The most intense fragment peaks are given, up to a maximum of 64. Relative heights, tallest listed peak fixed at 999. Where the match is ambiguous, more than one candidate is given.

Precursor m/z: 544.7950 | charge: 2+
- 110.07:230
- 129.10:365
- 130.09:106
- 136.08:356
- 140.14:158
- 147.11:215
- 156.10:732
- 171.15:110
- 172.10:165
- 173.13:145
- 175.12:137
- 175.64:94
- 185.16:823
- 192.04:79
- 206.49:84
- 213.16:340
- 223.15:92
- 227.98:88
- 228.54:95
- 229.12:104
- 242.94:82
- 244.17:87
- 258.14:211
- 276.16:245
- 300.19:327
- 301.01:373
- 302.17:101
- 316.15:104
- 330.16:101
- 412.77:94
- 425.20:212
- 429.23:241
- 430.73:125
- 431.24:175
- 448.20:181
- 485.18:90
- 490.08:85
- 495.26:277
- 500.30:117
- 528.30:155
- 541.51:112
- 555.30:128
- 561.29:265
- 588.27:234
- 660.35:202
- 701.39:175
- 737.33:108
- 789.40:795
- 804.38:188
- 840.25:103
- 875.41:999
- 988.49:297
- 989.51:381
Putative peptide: VK[+72.0211]EVLGDEK
Match confidence: high, 90%
Competing matches: -
Theoretical neutral mass: 1087.5761 Da | Mass error: -0.6 ppm | Share of listed intensity explained: 34% | Bond coverage: 7 of 8 | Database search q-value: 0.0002 | Residues whose order the peaks leave open: G6-D7
Fragment assignments:
789.40 y7
989.51 y8
129.10 y1-H2O
300.19 b2
495.26 y8++
561.29 y5
276.16 y2
429.23 b3
147.11 y1
258.14 y2-H2O
660.35 y6
448.20 y4
528.30 b4
500.30 a4
130.09 y1-NH3

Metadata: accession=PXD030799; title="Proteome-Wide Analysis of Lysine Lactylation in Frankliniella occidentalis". Organism of origin: Frankliniella sp. BIOUG14947-G11. Conditions of this sample: material: whole insect; extract: anti-lactyllysine immunoaffinity enrichment. Enzyme: trypsin. Precursors were fragmented using HCD; instrument: Q Exactive HF.